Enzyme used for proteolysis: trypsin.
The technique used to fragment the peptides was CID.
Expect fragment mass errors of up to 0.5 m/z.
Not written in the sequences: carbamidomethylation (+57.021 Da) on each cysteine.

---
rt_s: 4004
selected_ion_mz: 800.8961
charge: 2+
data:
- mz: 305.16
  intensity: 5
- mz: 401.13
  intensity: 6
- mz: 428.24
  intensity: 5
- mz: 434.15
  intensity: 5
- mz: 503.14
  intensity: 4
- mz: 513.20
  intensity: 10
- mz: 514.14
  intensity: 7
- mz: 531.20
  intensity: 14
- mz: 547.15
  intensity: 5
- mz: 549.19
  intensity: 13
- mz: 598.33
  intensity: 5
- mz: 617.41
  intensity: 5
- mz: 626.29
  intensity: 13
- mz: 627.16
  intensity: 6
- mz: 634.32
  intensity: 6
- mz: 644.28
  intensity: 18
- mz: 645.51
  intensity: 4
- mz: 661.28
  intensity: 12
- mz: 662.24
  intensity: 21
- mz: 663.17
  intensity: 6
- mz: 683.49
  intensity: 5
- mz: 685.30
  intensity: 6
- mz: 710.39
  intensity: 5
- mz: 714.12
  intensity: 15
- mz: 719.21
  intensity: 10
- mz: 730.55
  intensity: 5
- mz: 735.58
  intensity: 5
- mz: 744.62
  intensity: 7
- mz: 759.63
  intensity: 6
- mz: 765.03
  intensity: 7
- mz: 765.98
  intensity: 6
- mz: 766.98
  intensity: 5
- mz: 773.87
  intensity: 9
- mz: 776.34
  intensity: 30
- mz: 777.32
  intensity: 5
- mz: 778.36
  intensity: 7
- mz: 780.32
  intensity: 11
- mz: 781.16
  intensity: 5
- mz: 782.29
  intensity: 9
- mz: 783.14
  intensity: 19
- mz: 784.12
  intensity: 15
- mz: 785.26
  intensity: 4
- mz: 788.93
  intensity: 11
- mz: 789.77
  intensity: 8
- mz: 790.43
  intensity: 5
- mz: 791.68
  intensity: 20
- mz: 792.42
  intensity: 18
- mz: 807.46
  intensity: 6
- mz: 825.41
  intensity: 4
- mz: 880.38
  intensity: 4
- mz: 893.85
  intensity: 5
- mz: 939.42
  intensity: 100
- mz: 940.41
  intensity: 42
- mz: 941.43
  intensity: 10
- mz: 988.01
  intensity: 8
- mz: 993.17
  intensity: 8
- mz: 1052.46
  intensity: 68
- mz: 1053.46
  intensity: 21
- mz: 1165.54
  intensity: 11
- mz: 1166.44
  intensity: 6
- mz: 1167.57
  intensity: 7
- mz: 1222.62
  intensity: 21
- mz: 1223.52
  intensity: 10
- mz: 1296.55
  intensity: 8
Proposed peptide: SSGFGLIYDNLESAK
Conf.: high
Explained intensity: 58%; Bonds covered: 11 of 14; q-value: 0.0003; Neutral mass: 1599.778 Da
Annotated peaks:
| m/z | ion |
|---|---|
| 305.16 | y3 |
| 434.15 | y4 |
| 531.20 | b6-H2O |
| 547.15 | y5 |
| 549.19 | b6 |
| 634.32 | a7 |
| 644.28 | b7-H2O or y6-NH3 |
| 661.28 | y6 |
| 662.24 | b7 |
| 663.17 | b7 isotope |
| 685.30 | y12++ |
| 714.12 | y13++ |
| 776.34 | y7 |
| 777.32 | y7 isotope |
| 791.68 | precursor-H2O++ |
| 807.46 | b8-H2O |
| 825.41 | b8 |
| 939.42 | y8 |
| 1052.46 | y9 |
| 1053.46 | y9 isotope |
| 1165.54 | y10 |
| 1166.44 | y10 isotope |
| 1167.57 | b11 |
| 1222.62 | y11 |
| 1223.52 | y11 isotope |
| 1296.55 | b12 |